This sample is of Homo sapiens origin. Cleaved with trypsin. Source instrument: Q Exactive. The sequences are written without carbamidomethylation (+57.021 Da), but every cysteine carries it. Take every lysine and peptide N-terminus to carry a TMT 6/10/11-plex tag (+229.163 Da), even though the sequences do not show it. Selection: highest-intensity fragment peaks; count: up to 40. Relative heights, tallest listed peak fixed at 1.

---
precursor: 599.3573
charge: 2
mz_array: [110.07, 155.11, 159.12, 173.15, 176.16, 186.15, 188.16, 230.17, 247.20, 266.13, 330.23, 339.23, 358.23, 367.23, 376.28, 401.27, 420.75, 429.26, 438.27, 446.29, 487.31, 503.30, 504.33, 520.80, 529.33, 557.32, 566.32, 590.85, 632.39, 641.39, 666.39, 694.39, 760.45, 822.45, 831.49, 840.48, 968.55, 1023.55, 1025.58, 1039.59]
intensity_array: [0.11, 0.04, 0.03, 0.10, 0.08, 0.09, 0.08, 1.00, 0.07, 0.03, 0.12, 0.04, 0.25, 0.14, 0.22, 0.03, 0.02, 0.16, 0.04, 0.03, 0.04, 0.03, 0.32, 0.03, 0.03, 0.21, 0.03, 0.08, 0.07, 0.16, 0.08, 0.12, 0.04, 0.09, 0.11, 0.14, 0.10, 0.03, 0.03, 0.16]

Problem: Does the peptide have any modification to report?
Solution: The answer is no.

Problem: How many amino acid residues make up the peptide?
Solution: Residue count: 8.

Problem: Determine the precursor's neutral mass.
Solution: Evaluating 2 × (m/z − 1.00728) gives 1196.700 Da.

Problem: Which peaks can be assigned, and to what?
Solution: intact tag 230.17, y3 504.33, y1 376.28, b1 367.23, b5 694.39, y7 831.49, immonium H 110.07, b7 822.45, a5 666.39, p-NH3^2+ 590.85, y4 632.39, y3-NH3 487.31, b2 438.27, y6 760.45, a1 339.23, b4 566.32

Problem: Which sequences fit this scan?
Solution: HAAGQAGK
Estimated confidence: near certain, 98%
Runners-up: nothing close